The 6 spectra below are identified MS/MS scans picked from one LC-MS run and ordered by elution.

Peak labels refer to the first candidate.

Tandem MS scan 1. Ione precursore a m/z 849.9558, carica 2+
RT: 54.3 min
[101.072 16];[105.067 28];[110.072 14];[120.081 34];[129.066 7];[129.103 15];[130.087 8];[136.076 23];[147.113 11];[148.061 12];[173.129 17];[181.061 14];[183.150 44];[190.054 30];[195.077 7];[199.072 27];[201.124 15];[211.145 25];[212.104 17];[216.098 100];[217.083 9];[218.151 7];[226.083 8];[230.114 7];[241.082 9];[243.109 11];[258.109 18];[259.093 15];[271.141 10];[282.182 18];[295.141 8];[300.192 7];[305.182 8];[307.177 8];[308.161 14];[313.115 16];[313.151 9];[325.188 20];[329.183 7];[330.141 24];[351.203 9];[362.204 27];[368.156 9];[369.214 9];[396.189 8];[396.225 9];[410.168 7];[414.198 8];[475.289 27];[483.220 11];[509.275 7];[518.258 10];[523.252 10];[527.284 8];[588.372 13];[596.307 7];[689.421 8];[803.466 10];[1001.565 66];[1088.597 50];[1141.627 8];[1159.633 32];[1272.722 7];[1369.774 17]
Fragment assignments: [(216.098, "b2"), (1001.565, "y10"), (1088.597, "y11"), (183.150, "internal PL-CO"), (1159.633, "y12"), (362.204, "y4"), (199.072, "b2-NH3"), (475.289, "y5"), (211.145, "internal PL"), (330.141, "b3"), (325.188, "internal NPL"), (282.182, "internal PLA"), (1369.774, "y14"), (212.104, "internal NP"), (313.115, "b3-NH3"), (101.072, "immonium Q"), (201.124, "y2-NH3"), (129.103, "y1-H2O"), (588.372, "y6"), (243.109, "internal QN"), (147.113, "y1"), (523.252, "b5-NH3"), (803.466, "y8"), (369.214, "internal PLAS"), (396.225, "internal NPLA"), (313.151, "internal PTN"), (527.284, "internal PTNTL"), (689.421, "y7"), (414.198, "internal PTNT"), (305.182, "y3"), (130.087, "y1-NH3"), (295.141, "internal PTN-H2O"), (1141.627, "y12-H2O"), (218.151, "y2"), (329.183, "internal NTL"), (1272.722, "y13"), (410.168, "b4-NH3")]
Candidate sequences:
1. SQNPLASPTNTLLGSAK, 0.99

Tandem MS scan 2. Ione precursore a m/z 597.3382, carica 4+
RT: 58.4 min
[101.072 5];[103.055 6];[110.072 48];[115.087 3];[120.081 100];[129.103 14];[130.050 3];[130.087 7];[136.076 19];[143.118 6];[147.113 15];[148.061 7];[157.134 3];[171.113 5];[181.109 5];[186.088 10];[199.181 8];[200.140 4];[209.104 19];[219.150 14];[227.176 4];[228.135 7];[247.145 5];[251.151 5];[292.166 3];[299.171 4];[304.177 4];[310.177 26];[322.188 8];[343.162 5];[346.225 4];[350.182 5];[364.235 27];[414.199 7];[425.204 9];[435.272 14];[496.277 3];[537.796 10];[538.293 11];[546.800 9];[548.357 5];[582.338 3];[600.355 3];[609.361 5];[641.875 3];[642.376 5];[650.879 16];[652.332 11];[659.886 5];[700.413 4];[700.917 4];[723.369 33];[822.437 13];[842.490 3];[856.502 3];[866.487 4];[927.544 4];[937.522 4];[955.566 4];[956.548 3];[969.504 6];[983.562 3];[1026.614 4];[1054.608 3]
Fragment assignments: [(120.081, "immonium F"), (110.072, "immonium H"), (723.369, "y6"), (364.235, "b3"), (310.177, "y2"), (136.076, "immonium Y"), (209.104, "internal HA"), (650.879, "b13-H2O²⁺"), (147.113, "y1"), (435.272, "b4"), (219.150, "internal VF-CO"), (129.103, "y1-H2O"), (822.437, "y7"), (538.293, "y4"), (652.332, "y5"), (186.088, "internal AN"), (425.204, "y3"), (322.188, "internal IHA"), (199.181, "a2"), (228.135, "internal NL"), (414.199, "internal ANLD"), (130.087, "y1-NH3"), (143.118, "internal LG-CO"), (969.504, "y8"), (247.145, "internal VF"), (609.361, "b12²⁺"), (251.151, "internal IH"), (548.357, "b5"), (171.113, "internal LG"), (343.162, "internal NLD"), (181.109, "internal HA-CO"), (101.072, "immonium Q"), (659.886, "b13²⁺"), (200.140, "internal NL-CO"), (346.225, "b3-H2O"), (700.917, "b14-H2O²⁺+i"), (700.413, "b14-H2O²⁺"), (299.171, "internal ANL"), (227.176, "b2"), (600.355, "b12-H2O²⁺"), (292.166, "y2-H2O")]
Candidate sequences:
1. IIHALQAGRLGSTVFVANLDYK, 0.99

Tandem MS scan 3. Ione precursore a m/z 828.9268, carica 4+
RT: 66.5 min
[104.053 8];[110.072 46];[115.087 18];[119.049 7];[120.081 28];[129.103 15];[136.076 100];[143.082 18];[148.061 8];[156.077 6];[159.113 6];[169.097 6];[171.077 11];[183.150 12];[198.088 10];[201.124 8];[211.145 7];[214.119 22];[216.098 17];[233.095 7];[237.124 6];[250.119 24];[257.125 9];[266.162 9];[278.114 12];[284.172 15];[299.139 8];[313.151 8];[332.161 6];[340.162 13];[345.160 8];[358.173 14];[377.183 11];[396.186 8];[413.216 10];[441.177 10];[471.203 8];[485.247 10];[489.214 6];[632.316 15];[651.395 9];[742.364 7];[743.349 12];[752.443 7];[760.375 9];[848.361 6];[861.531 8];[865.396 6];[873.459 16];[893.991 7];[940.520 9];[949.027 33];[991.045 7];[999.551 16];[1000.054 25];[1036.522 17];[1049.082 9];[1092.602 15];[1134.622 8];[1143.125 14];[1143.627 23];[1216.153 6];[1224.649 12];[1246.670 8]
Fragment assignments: [(136.076, "immonium Y"), (110.072, "immonium H"), (949.027, "y16²⁺"), (120.081, "immonium F"), (1000.054, "y17²⁺+i"), (250.119, "internal NY-CO"), (1143.627, "y20²⁺+i"), (214.119, "internal VN"), (143.082, "b2"), (115.087, "a2"), (216.098, "internal NT"), (1036.522, "y8"), (873.459, "y7"), (999.551, "y17²⁺"), (284.172, "y2"), (632.316, "y5"), (129.103, "y1-H2O"), (1092.602, "y19²⁺"), (358.173, "b4"), (1143.125, "y20²⁺"), (340.162, "b4-H2O"), (1224.649, "y21²⁺"), (183.150, "internal PI-CO"), (278.114, "internal NY"), (743.349, "y6-NH3"), (377.183, "internal VNY"), (485.247, "y4"), (198.088, "internal NT-H2O"), (441.177, "internal NYY"), (257.125, "b3"), (760.375, "y6"), (940.520, "y16-NH3²⁺"), (1049.082, "y18²⁺"), (651.395, "internal PVLRGQ"), (266.162, "y2-H2O"), (201.124, "internal VT"), (1246.670, "y10"), (471.203, "b5-H2O"), (345.160, "internal MVN"), (1134.622, "y20-NH3²⁺"), (104.053, "immonium M"), (211.145, "internal PI"), (991.045, "y17-NH3²⁺"), (233.095, "internal TM"), (742.364, "y6-H2O"), (848.361, "b8-NH3"), (865.396, "b8"), (1216.153, "y21-NH3²⁺"), (489.214, "b5")]
Candidate sequences:
1. AANTMVNYYTSVTPVLRGQPIYIQFSNHK, 0.99

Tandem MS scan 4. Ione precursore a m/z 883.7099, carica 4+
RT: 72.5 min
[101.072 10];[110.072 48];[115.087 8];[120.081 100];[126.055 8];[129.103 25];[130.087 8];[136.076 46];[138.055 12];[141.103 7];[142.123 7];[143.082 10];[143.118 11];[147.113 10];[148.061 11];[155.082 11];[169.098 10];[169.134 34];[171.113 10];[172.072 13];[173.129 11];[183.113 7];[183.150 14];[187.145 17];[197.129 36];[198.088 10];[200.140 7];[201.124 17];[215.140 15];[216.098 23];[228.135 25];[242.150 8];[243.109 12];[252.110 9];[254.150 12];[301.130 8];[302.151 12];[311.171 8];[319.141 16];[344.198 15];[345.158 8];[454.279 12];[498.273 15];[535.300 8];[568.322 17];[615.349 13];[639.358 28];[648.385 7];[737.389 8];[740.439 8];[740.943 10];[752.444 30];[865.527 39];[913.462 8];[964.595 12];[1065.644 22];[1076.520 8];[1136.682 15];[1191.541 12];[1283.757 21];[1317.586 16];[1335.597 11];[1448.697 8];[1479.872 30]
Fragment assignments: [(120.081, "immonium F"), (110.072, "immonium H"), (136.076, "immonium Y"), (865.527, "y8"), (197.129, "b2-H2O"), (752.444, "y7"), (1479.872, "y14"), (639.358, "y6"), (129.103, "y1-H2O"), (228.135, "internal LN"), (216.098, "internal NT"), (1065.644, "y10"), (1283.757, "y12"), (568.322, "y5"), (187.145, "a2"), (201.124, "y2-NH3"), (319.141, "internal NGF"), (1317.586, "b12-H2O"), (1136.682, "y11"), (215.140, "b2"), (344.198, "internal FPV"), (615.349, "internal PVFATV"), (172.072, "internal NG"), (254.150, "b3-H2O"), (302.151, "internal GFP"), (964.595, "y9"), (243.109, "internal ANG"), (1191.541, "b10"), (454.279, "y4"), (143.118, "internal GI-CO"), (1335.597, "b12"), (198.088, "internal NT-H2O"), (740.943, "y14²⁺+i"), (147.113, "y1"), (171.113, "internal GI"), (252.110, "internal HN"), (913.462, "b8"), (740.439, "y14²⁺"), (1448.697, "b13"), (301.130, "internal YH"), (1076.520, "b9"), (130.087, "y1-NH3"), (200.140, "y2-H2O")]
Candidate sequences:
1. LTGIYHNNYDGSLNTANGFPVFATVILANHVAK, 0.99

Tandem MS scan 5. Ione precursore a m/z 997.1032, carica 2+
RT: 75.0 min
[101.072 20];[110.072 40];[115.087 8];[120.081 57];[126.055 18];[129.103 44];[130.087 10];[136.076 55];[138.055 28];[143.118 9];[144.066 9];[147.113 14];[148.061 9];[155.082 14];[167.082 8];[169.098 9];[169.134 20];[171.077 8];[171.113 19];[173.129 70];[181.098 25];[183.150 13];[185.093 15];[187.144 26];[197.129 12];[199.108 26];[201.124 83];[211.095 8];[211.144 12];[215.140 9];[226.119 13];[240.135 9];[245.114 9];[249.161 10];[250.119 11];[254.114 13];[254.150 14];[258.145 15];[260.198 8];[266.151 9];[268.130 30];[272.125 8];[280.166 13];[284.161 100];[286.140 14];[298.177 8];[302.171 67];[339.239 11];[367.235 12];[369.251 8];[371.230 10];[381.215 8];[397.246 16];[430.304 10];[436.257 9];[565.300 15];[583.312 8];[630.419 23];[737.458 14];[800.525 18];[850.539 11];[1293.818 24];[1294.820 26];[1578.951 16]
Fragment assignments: [(284.161, "b3-H2O"), (201.124, "b2"), (173.129, "a2"), (302.171, "b3"), (129.103, "y1-H2O"), (268.130, "internal PTS-H2O"), (1294.820, "y13+i"), (1293.818, "y13"), (630.419, "y6"), (800.525, "y8"), (397.246, "b4-H2O"), (1578.951, "y16"), (258.145, "internal GIS"), (286.140, "internal PTS"), (147.113, "y1"), (254.150, "internal PVG"), (254.114, "internal SPS-H2O"), (280.166, "internal PSI-H2O"), (367.235, "internal IPVG"), (130.087, "y1-NH3"), (371.230, "internal GISL"), (430.304, "y4"), (240.135, "internal GIS-H2O"), (272.125, "internal SPS"), (298.177, "internal PSI"), (260.198, "y2"), (583.312, "internal PTSPSI")]
Candidate sequences:
1. TVTLPTSPSIPVGISLGLLK, 0.90

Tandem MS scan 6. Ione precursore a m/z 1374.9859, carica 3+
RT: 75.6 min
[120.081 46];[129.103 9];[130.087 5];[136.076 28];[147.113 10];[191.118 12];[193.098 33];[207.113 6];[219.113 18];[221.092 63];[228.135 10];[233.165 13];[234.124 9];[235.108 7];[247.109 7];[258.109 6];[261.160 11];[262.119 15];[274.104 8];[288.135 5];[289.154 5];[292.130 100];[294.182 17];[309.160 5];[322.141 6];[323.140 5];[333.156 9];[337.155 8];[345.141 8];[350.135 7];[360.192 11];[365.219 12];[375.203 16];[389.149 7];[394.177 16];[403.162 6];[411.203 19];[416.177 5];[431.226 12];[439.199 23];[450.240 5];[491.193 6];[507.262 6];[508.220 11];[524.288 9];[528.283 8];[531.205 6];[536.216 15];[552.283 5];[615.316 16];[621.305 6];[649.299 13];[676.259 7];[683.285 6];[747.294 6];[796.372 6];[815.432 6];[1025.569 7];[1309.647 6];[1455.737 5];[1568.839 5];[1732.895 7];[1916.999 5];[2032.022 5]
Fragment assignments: [(292.130, "b3"), (221.092, "b2"), (120.081, "immonium F"), (193.098, "a2"), (136.076, "immonium Y"), (439.199, "b4"), (411.203, "a4"), (219.113, "internal AF"), (294.182, "y2"), (375.203, "internal FIN"), (615.316, "y5"), (262.119, "internal NF"), (649.299, "b6-NH3"), (233.165, "internal FI-CO"), (191.118, "internal AF-CO"), (365.219, "y3"), (261.160, "internal FI"), (228.135, "internal IN"), (147.113, "y1"), (333.156, "internal NFA"), (129.103, "y1-H2O"), (524.288, "a5"), (234.124, "internal NF-CO"), (345.141, "internal ASDA"), (528.283, "y4"), (274.104, "internal DAS"), (350.135, "internal SFD"), (235.108, "internal YA"), (1025.569, "y9"), (322.141, "internal SYA"), (815.432, "y7"), (796.372, "b7-NH3"), (207.113, "internal YA-CO"), (258.109, "internal DAA"), (552.283, "b5"), (1455.737, "y12"), (130.087, "y1-NH3"), (1568.839, "y13")]
Candidate sequences:
1. GYAFINFASFDASDAAIEAMNGQYLC(+57.02)NRPITVSYAFK, 0.90

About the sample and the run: Origin (species): Homo sapiens. The study develops a proteomic method to map SUMO2 modification sites on a proteome-wide scale. Human cells expressing 6His-tagged SUMO2 with a T90K mutation were used; SUMO2-conjugated proteins were purified and digested, and diGly-lysine remnant peptides were immunoprecipitated and analysed by LC-MS/MS, with heat shock among the conditions. Ni-NTA purification of 6His-SUMO2(T90K) conjugates from HEK293 cell lysates, Lys-C (optionally Glu-C) digestion, anti-diGly-lysine peptide immunoprecipitation, LC-MS/MS on Q Exactive. Sample details: material: cells; method: Q Exactive LC-MS/MS. Peptides were fragmented with HCD.